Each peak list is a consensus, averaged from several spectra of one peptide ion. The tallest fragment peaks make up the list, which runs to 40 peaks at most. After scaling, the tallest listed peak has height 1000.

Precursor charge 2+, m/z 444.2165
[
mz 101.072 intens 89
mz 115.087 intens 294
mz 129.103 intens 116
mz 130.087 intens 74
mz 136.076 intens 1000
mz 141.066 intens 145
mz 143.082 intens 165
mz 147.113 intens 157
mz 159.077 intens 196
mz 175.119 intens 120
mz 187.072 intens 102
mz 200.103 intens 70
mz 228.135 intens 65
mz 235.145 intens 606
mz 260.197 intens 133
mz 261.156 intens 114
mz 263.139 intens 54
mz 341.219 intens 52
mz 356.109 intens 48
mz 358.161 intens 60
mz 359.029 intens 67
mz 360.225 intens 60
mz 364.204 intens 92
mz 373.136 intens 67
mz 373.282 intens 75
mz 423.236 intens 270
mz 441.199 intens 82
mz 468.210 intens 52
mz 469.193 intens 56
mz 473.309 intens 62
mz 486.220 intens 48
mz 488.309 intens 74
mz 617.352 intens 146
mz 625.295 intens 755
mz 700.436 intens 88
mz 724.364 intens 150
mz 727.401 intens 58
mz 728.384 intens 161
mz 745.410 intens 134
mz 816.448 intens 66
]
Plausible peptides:
#1 YVSDTFR (prob. 98%)
Modifications: none
Matched intensity: 47%
Residues whose order the peaks leave open: S3-D4, T5-F6
Annotated peaks:
imm. Y: 136.076
y1: 175.119
a2: 235.145
b2: 263.139
y3: 423.236
y5: 625.295
y6: 724.364

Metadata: The specimen is from Escherichia coli. Peptides were fragmented with HCD.